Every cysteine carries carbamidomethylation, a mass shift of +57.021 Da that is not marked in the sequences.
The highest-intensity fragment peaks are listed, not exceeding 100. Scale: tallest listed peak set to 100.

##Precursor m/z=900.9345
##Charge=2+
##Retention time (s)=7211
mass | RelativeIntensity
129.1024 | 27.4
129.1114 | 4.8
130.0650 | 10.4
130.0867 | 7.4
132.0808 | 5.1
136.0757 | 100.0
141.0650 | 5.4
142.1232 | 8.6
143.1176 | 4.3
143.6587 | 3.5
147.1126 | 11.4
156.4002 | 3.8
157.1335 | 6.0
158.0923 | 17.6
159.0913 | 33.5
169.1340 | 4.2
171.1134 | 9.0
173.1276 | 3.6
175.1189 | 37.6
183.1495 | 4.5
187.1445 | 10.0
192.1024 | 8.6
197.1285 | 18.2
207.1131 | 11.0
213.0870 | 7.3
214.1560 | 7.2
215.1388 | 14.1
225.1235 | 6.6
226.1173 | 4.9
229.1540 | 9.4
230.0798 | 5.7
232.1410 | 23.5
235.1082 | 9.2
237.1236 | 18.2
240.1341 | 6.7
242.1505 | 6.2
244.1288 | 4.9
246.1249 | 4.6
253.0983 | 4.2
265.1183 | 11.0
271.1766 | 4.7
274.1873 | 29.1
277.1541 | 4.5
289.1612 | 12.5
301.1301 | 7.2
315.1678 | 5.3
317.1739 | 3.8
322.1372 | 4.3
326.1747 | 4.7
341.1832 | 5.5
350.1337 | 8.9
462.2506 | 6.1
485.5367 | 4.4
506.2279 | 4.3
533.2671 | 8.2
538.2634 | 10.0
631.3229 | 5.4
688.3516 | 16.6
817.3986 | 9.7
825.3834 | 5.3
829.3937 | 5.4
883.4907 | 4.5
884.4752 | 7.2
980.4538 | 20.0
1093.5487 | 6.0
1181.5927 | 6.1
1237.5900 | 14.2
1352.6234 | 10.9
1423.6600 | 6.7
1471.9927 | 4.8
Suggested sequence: LTYADGSLYEGGWVGGR (99%)
Calculated mass: 1799.8479 Da
Error: +3.7 ppm
Cleavages seen: 12 of 16
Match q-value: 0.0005
Protein: Uncharacterized protein (CHLRE_16g688650v5, A0A2K3CU52)
Protein positions: 159-175
Stretches of unproven order: L1-T2, G6-S7, G12-V14
Peaks accounted for:
175.1189 y1
232.1410 y2
289.1612 y3
631.3229 y6
688.3516 y7
817.3986 y8
980.4538 y9
1093.5487 y10
1237.5900 y12
1352.6234 y13
1423.6600 y14
215.1388 b2
158.0923 y1-NH3
538.2634 y10-H2O(2+)
197.1285 b2-H2O
187.1445 a2
207.1131 internal-YA-CO
235.1082 internal-YA
237.1236 internal-TY-CO
265.1183 internal-TY
277.1541 internal-LY
301.1301 internal-GGW
350.1337 internal-YAD
136.0757 imm(Y)
159.0913 imm(W)

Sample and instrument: Sample species: Chlamydomonas reinhardtii. Conditions of this sample: strain: M32; genotype: wild type; material: isolated cilia. Protease: trypsin. MS instrument: Q Exactive HF | fragmentation: HCD.